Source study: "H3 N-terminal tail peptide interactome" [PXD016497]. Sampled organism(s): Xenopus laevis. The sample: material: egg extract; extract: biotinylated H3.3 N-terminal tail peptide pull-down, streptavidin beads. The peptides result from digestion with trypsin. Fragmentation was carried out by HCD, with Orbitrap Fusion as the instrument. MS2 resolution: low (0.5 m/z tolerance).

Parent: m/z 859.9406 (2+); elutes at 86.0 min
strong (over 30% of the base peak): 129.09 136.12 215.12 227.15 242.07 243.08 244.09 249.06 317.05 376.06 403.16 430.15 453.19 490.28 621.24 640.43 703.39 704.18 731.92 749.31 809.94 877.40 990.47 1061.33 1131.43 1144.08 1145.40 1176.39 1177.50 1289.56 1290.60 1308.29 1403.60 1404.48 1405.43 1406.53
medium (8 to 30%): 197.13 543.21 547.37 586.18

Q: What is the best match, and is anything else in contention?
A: TSQLLDALQQMSANAK - 99%

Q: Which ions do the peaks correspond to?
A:
- y1-18, 129.09
- b3, 317.05
- y4, 403.16
- b4, 430.15
- y5, 490.28
- b5, 543.21
- y6, 621.24
- y7, 749.31
- y8, 877.40
- y9, 990.47
- y10, 1061.33
- y11, 1176.39
- y11 iso1, 1177.50
- y12, 1289.56
- y12 iso1, 1290.60

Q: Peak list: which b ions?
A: b3, b4 and b5.

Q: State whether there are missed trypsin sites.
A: No missed cleavages.